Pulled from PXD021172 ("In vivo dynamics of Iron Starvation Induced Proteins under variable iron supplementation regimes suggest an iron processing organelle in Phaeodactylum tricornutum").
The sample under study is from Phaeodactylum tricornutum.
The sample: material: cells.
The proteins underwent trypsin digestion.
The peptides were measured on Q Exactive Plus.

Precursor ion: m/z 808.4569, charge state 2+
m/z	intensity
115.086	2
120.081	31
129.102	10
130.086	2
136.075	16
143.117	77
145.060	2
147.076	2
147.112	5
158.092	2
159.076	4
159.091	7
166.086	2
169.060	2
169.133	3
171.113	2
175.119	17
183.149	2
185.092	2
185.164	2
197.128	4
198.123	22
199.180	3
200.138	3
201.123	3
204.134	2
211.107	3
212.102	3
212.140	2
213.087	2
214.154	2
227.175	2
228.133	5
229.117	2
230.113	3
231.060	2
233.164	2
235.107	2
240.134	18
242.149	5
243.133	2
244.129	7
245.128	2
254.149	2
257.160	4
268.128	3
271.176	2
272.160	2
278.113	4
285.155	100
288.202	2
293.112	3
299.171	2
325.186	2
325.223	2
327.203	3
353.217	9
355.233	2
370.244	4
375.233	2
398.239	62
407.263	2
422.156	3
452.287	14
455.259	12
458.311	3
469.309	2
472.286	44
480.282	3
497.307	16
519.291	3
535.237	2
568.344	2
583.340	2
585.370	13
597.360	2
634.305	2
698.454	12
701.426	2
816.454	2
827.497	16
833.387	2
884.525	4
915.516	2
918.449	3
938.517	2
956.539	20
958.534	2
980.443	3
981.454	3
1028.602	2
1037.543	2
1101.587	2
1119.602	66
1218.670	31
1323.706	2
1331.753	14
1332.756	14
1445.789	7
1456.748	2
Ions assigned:
175.12  y1+
288.20  y2+
375.23  y3+
472.29  y4+
585.37  y5+
698.45  y6+
827.50  y7+
956.54  y8+
1119.60  y9+
1218.67  y10+
1331.75  y11+
1445.79  y12+
171.11  b1+
285.16  b2+
398.24  b3+
497.31  b4+
918.45  b7+
158.09  y1-NH3+
271.18  y2-NH3+
455.26  y4-NH3+
568.34  y5-NH3+
1101.59  y9-H2O+
268.13  b2-NH3+
480.28  b4-NH3+
143.12  a1+
257.16  a2+
370.24  a3+
469.31  a4+
185.09  PS internal
199.18  LL-CO internal
200.14  NL-CO internal
201.12  SI internal
227.18  LL internal
228.13  NL internal
243.13  EL internal
293.11  YE internal
327.20  NLV internal
422.16  YEE internal
535.24  YEEL internal
136.08  imm(Y)
1332.76  y11+ 13C
Best hit: (cam)-LNLVYEELLPSIR [highly likely]
Chemical formula: C74H122N18O22 | Theoretical neutral mass: 1614.8981 Da | Precursor neutral mass: 1614.899 Da | Order taken from the database: none